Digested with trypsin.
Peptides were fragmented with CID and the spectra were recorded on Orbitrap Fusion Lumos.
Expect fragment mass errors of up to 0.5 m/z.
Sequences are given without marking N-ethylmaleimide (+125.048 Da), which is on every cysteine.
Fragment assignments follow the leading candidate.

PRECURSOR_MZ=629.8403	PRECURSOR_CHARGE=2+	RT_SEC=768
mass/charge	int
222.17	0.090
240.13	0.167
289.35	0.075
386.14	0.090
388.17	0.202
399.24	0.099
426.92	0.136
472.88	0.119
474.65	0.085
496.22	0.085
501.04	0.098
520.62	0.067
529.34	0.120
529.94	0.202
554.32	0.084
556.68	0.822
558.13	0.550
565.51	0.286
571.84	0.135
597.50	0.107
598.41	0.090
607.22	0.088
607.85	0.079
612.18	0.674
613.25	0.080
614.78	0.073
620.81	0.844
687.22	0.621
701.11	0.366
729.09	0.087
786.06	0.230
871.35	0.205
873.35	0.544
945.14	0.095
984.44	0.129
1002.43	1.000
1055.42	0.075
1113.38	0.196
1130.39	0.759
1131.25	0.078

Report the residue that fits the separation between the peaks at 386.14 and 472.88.
A difference of 86.74 is observed; it matches serine (S), residue mass 87.03.

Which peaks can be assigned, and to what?
1002.43: y9
620.81: p-H2O^2
1130.39: y10
687.22: y6
558.13: y5
873.35: y8
701.11: b6
565.51: y10^2
786.06: y7
871.35: b8
388.17: y3
1113.38: y10-NH3
240.13: b2-NH3
472.88: b4
501.04: y4
386.14: b3
1131.25: y10+i

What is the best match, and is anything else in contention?
KQESVEGLVNR
Confidence: 99%